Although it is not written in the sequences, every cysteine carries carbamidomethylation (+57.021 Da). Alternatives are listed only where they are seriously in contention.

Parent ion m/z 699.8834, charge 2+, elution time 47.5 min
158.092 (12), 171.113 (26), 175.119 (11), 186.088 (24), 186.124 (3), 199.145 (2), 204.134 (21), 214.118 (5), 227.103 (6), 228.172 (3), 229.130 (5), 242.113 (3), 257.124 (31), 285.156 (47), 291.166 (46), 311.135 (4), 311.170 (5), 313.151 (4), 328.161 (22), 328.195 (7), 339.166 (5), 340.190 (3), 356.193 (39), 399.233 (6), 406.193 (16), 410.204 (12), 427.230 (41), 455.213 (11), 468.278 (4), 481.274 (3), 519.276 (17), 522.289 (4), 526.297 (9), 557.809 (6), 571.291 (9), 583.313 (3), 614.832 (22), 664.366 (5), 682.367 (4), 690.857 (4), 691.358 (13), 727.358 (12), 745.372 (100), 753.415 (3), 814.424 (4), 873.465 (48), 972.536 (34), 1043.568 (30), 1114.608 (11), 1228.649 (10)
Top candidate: AVNAAVKPEIDSGK (99%)
Monoisotopic mass: 1397.7514 Da
Bonds covered: 11 of 13
Protein's organism: Ruegeria pomeroyi
Neutral mass: 1397.752 Da
Peak annotations: 204.134 is y2 +GK, 291.166 is y3 +S, 406.193 is y4 +D, 519.276 is y5 +I, 745.372 is y7 +PE, 873.465 is y8 +K, 972.536 is y9 +V, 1043.568 is y10 +A, 522.289 is y10++, 1114.608 is y11 +A, 557.809 is y11++, 1228.649 is y12 +N, 614.832 is y12++, 664.366 is y13++ +V, 171.113 is b2 +AV, 285.156 is b3 +N, 356.193 is b4 +A, 427.230 is b5 +A, 526.297 is b6 +V, 186.124 is y2-H2O, 727.358 is y7-H2O, 339.166 is b4-NH3, 410.204 is b5-NH3, 328.195 is a4, 399.233 is a5, 158.092 is int(NA-CO), 186.088 is int(NA), 214.118 is int(VN), 227.103 is int(PE), 228.172 is int(VK), 257.124 is int(NAA), 455.213 is int(PEID), 468.278 is int(KPEI)

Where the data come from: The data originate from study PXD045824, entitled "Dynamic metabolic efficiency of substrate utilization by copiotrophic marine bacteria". The study's record names Alteromonas macleodii and Ruegeria pomeroyi DSS-3. Recorded for this sample: strain: DSS-3; material: cells; medium: acetate. The protein sample was treated with trypsin for digestion. The experiment used Orbitrap Fusion as its mass spectrometer.